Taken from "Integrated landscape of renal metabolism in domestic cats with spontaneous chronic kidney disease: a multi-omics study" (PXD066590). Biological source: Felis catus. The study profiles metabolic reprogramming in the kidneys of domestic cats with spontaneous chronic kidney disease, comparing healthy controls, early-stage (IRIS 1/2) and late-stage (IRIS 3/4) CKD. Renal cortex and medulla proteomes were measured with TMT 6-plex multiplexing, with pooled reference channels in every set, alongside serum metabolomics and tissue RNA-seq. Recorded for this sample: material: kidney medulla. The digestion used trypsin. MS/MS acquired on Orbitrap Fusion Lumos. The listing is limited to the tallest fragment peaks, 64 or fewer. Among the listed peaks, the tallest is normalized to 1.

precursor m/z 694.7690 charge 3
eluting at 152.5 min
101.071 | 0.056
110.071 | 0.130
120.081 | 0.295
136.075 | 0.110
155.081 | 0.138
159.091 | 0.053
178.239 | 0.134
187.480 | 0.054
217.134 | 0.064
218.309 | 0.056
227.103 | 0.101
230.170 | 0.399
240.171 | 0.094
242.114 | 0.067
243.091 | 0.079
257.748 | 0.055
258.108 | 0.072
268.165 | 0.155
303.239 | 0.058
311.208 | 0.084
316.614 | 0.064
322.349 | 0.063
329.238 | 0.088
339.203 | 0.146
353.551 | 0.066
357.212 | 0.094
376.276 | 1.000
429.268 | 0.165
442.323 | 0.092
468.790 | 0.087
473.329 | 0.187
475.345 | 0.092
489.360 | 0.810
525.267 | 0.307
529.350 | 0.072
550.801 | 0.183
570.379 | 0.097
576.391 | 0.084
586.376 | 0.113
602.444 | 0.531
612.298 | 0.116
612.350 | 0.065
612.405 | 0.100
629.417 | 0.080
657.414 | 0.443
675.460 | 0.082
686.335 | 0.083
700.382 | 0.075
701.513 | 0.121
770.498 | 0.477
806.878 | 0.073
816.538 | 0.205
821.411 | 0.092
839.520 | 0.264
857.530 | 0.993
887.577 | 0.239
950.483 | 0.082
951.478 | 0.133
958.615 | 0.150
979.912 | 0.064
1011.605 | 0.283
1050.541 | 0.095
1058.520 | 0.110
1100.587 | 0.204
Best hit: [TMT6plex]-VLSGALSPGLAADVLLK[TMT6plex]
Confidence in the match: 0.99
PTMs: a TMT 6/10/11-plex tag on the N-terminus and a TMT 6/10/11-plex tag on K17
Calculated monoisotopic mass: 2081.2866 Da
Backbone bonds with an ion: 15 of 16
Taxon: Felis catus
Observed mass: 2081.285 Da
Residues whose order the peaks leave open: P8-G9
Matched peaks: [(376.276, "y1"), (489.360, "y2"), (602.444, "y3"), (701.513, "y4"), (816.538, "y5"), (887.577, "y6"), (958.615, "y7"), (329.238, "b1"), (442.323, "b2"), (529.350, "b3"), (586.376, "b4"), (657.414, "b5"), (770.498, "b6"), (857.530, "b7"), (1011.605, "b9"), (839.520, "b7-H2O"), (629.417, "a5"), (155.081, "internal PG"), (242.114, "internal SPG"), (258.108, "internal AAD"), (268.165, "internal PGL"), (339.203, "internal PGLA"), (525.267, "internal PGLAAD"), (230.170, "intact tag")]